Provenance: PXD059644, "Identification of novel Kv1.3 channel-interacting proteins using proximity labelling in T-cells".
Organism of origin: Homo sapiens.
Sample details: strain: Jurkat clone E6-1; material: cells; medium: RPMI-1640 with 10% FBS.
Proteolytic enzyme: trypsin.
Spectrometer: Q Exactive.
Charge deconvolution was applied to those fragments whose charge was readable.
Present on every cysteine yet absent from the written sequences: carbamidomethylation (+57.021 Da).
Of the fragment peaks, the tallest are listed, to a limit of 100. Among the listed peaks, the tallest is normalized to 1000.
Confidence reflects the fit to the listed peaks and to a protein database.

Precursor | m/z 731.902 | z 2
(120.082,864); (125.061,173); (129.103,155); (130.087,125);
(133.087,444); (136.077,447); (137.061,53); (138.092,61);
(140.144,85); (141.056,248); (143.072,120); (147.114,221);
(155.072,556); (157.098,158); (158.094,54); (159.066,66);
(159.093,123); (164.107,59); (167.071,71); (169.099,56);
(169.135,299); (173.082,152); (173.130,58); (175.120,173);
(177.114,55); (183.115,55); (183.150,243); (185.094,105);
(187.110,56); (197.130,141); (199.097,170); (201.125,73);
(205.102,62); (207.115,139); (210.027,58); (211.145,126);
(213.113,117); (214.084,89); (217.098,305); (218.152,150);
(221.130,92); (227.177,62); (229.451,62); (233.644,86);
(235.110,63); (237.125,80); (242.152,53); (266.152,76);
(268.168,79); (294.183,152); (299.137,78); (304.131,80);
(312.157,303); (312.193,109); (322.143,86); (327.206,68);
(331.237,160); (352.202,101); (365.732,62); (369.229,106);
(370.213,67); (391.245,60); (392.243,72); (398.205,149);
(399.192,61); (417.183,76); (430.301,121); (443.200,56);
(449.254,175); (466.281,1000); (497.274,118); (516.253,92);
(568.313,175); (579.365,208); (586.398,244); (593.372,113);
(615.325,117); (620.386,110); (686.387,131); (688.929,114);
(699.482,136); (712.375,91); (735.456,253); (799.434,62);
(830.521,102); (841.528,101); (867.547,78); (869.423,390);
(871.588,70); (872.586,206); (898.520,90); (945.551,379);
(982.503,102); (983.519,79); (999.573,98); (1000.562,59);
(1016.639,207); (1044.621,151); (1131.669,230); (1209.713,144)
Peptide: FSSPVDMLGVVLAK
Confidence in the match: 0.99
Modifications: none
Elemental formula: C67H111N15O19S
Backbone bonds with an ion: 10 of 13
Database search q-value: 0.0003
Protein: Nebulin (NEB, P20929)
Protein's organism: Homo sapiens
Stretches of unproven order: F1-S2, G9-V11
Identified fragments: imm. F = 120.082, y9 = 945.551, b2-H2O = 217.098, int. PVD = 312.157, y6 = 586.398, y1 = 147.114, y3 = 331.237, y1-H2O = 129.103, y10 = 1044.621, y2 = 218.152, a2 = 207.115, y7 = 699.482, y1-NH3 = 130.087, y8 = 830.521, b3 = 322.143, b3-H2O = 304.131, int. DMLG = 417.183, y2-NH3 = 201.125, b2 = 235.110, int. SPVD = 399.192, int. PVDM = 443.200